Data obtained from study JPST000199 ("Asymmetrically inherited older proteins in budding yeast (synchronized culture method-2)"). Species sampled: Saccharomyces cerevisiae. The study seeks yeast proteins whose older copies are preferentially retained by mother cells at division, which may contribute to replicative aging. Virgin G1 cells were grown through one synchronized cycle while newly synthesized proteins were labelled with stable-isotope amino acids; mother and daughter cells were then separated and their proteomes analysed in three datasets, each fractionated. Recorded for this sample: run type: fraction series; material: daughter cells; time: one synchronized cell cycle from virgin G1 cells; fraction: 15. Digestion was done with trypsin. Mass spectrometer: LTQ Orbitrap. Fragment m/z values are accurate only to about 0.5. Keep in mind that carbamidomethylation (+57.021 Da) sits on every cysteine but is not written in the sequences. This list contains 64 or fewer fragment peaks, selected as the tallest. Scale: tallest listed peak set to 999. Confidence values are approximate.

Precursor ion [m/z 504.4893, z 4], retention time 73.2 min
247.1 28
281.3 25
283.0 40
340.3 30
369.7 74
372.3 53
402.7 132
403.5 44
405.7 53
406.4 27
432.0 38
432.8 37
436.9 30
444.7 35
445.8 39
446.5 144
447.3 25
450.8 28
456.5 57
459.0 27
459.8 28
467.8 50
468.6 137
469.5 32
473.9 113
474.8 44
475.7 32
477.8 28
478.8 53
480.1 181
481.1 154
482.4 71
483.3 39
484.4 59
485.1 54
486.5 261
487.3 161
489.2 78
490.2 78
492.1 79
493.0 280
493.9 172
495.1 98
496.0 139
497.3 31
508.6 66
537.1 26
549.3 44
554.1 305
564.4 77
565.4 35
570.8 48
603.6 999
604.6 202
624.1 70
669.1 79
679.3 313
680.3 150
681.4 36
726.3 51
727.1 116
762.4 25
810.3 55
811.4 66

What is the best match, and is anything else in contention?
DHIAAGGKPVCVMDAWCK (99%)

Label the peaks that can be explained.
{"b12³⁺": 402.7, "b10²⁺": 473.9, "b11²⁺": 554.1, "b12²⁺": 603.6, "y5": 679.3, "y5 isotope": 680.3, "y6": 810.3}